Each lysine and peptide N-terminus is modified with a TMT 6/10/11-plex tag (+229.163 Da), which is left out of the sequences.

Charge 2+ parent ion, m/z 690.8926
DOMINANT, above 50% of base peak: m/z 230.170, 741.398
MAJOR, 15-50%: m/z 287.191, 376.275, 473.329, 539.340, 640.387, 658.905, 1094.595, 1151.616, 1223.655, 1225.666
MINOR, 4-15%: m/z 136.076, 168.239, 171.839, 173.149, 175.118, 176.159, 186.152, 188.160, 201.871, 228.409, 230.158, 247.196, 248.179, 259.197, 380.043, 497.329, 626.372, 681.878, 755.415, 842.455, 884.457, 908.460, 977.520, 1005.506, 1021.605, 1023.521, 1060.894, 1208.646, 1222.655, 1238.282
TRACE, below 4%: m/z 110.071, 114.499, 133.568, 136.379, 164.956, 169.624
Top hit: GPLEDTYK
Reliability: high, 99%
Other candidates: none found
Modified residues: only the fixed ones
Calculated mass: 1379.7702 Da
Precursor error: +0.3 ppm
Explained intensity: 56%
Bonds covered: 6 of 7
Annotated peaks:
- Y immonium, 136.076
- intact tag, 230.170
- a1, 259.197
- b1, 287.191
- y1, 376.275
- b3, 497.329
- y2, 539.340
- b4, 626.372
- y3, 640.387
- b5, 741.398
- y4, 755.415
- y5, 884.457
- a7, 977.520
- b7, 1005.506
- y7, 1094.595

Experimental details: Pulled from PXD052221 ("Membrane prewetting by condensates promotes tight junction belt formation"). Source species: Canis lupus familiaris. Experimental condition: strain: MDCK-II. Protease for the digest: trypsin. Source instrument: Orbitrap Fusion Lumos.